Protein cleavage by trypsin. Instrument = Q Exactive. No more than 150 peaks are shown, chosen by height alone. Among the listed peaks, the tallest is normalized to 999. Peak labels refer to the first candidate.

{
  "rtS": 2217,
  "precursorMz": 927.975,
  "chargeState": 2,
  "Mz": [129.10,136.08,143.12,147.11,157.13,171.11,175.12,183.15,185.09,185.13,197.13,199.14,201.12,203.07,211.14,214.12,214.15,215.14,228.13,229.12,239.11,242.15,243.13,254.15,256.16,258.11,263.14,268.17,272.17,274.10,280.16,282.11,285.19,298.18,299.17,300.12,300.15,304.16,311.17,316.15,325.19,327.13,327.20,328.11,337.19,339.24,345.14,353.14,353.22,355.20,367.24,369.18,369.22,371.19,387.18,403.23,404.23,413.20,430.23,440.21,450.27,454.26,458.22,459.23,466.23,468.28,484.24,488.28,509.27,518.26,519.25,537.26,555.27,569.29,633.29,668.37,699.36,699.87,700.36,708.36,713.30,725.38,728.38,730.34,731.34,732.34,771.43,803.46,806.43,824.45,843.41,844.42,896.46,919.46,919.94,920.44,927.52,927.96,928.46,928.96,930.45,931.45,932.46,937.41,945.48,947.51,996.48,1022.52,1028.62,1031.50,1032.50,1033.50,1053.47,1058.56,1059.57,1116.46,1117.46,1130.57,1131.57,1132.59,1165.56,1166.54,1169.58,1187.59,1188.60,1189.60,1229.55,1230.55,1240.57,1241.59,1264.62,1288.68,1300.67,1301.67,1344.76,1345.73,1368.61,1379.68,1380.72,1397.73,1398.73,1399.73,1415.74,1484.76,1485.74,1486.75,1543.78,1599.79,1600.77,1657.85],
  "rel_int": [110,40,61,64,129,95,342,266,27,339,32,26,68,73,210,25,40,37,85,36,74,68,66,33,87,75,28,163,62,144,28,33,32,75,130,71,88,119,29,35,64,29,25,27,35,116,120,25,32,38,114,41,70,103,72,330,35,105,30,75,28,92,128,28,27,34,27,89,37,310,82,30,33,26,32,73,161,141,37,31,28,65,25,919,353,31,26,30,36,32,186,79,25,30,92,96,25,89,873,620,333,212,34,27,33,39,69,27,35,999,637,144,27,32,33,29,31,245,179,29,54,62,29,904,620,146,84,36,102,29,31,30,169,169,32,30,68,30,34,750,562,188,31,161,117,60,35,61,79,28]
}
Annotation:
int. IG-CO: 143.12
a2: 157.13
int. IG: 171.11
y1: 175.12
int. PI-CO: 183.15
int. SP: 185.09
b2: 185.13
int. VT: 201.12
int. DS: 203.07
int. PI: 211.14
int. VE: 229.12
b3: 256.16
int. AAD: 258.11
int. PIG: 268.17
int. ADS: 274.10
int. SPI-H2O: 280.16
int. DSP-H2O: 282.11
int. SPI: 298.18
int. DSP: 300.12
y2: 304.16
int. PDD: 328.11
int. AADS: 345.14
int. SPIG: 355.20
int. PIGV: 367.24
b4: 371.19
y3: 403.23
y3 13C: 404.23
int. DSPI: 413.20
b5-H2O: 440.21
b5: 458.22
b5 13C: 459.23
int. PIGVT: 468.28
y4: 518.26
b6-H2O: 537.26
b6: 555.27
y5: 633.29
b7: 668.37
y13^2: 699.36
y13^2 13C: 699.87
y6-NH3: 713.30
b8: 725.38
y6: 730.34
y6 13C: 731.34
y6 13C2: 732.34
b9-H2O: 806.43
b9: 824.45
y7: 843.41
y7 13C: 844.42
prec-NH3^2: 919.46
y8: 930.45
y8 13C: 931.45
y8 13C2: 932.46
y9: 1031.50
y9 13C: 1032.50
y9 13C2: 1033.50
y10: 1130.57
y10 13C: 1131.57
y11-H2O: 1169.58
y11: 1187.59
y11 13C: 1188.60
y11 13C2: 1189.60
y12: 1300.67
y12 13C: 1301.67
y13-NH3: 1380.72
y13: 1397.73
y13 13C: 1398.73
y13 13C2: 1399.73
y14: 1484.76
y15: 1599.79
Suggested sequence: LAADSPIGVTSLPDDVER, secure
Modifications: none | Monoisotopic mass: 1853.9371 Da | Order not fixed by the main ion series: L1-A2